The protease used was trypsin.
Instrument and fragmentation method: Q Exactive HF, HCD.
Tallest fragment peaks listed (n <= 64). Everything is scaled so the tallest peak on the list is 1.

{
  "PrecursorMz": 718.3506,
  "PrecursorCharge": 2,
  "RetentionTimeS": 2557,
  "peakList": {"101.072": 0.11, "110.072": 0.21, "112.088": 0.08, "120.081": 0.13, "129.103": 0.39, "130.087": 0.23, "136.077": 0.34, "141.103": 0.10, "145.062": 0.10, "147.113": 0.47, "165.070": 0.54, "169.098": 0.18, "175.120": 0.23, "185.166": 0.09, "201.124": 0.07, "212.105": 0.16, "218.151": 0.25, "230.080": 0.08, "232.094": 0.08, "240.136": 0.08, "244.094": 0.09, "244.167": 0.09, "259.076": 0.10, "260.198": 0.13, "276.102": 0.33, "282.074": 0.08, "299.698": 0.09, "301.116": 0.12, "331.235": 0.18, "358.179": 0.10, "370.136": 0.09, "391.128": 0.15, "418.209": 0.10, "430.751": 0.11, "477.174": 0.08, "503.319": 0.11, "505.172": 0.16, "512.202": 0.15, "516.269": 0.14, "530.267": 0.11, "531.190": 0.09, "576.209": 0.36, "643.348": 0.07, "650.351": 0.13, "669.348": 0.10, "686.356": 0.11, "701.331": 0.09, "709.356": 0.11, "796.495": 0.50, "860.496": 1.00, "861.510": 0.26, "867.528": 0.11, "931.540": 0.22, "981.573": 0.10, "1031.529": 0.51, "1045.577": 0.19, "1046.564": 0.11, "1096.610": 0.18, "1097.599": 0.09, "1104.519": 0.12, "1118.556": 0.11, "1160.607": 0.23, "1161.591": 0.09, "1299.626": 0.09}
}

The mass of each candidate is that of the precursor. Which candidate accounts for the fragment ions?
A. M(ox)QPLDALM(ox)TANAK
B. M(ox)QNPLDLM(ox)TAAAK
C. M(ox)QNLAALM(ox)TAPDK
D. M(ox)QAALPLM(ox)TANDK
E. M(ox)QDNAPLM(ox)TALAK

The answer is M(ox)QDNAPLM(ox)TALAK, option E.

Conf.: confident
Peaks accounted for: 860.50 (y8) | 796.50 (y8-CH4SO) | 147.11 (y1) | 129.10 (y1-H2O) | 576.21 (b5) | 276.10 (b2) | 218.15 (y2) | 1160.61 (y11) | 130.09 (y1-NH3) | 931.54 (y9) | 1045.58 (y10) | 331.24 (y3) | 1096.61 (y11-CH4SO) | 505.17 (b4) | 212.11 (b2-CH4SO) | 391.13 (b3) | 650.35 (y6) | 301.12 (DNA internal) | 686.36 (prec-CH4SO++) | 709.36 (prec-H2O++) | 101.07 (imm. Q) | 503.32 (y5) | 530.27 (PLM(ox)TA internal) | 430.75 (y8++) | 867.53 (y9-CH4SO) | 981.57 (y10-CH4SO) | 259.08 (b2-NH3) | 358.18 (PLM(ox) internal) | 201.12 (y2-NH3) | 643.35 (PLM(ox)TAL internal)